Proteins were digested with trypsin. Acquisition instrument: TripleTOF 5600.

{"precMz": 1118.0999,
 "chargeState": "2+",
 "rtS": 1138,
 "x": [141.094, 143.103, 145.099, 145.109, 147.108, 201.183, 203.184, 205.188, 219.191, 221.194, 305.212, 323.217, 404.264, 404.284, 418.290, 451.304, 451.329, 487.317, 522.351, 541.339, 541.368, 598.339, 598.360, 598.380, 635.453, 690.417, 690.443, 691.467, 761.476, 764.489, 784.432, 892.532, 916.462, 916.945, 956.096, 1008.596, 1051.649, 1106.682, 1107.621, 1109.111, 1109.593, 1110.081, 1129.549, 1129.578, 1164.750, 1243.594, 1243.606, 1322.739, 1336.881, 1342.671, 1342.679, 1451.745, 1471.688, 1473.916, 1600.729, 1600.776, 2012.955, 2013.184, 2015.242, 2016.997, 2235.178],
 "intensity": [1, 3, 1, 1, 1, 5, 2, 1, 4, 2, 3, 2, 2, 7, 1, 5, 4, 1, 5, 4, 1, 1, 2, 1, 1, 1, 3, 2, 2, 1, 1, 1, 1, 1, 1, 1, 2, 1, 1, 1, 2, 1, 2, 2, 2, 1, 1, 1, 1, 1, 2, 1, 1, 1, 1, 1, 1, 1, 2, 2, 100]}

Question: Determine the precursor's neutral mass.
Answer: Take the m/z, subtract 1.00728, multiply what remains by 2, and you get 2234.185 Da.

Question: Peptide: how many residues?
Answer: It has 14 residues.

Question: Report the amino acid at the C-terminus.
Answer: K, that is, lysine.

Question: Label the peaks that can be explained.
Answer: 522.351 (y2), 764.489 (y4), 1451.745 (y10), 916.462 (y13++), 404.284 (b1), 541.339 (b2), 598.360 (b3), 784.432 (b4), 1129.549 (b7), 1243.606 (b8), 1342.671 (b9), 1471.688 (b10), 1600.776 (b11), 1109.111 (parent-H2O++), 1109.593 (parent-NH3++), 2235.178 (parent), 305.212 (cleaved tag)

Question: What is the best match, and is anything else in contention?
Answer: [iTRAQ8plex]-VHGWETDNVEEIAK[iTRAQ8plex] (firm)

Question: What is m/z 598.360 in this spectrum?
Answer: The peak at m/z 598.360 belongs to b3, i.e. the first 3 residues (VHG), charge 1+.

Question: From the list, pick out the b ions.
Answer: b1, b2, b3, b4, b7, b8, b9, b10 and b11.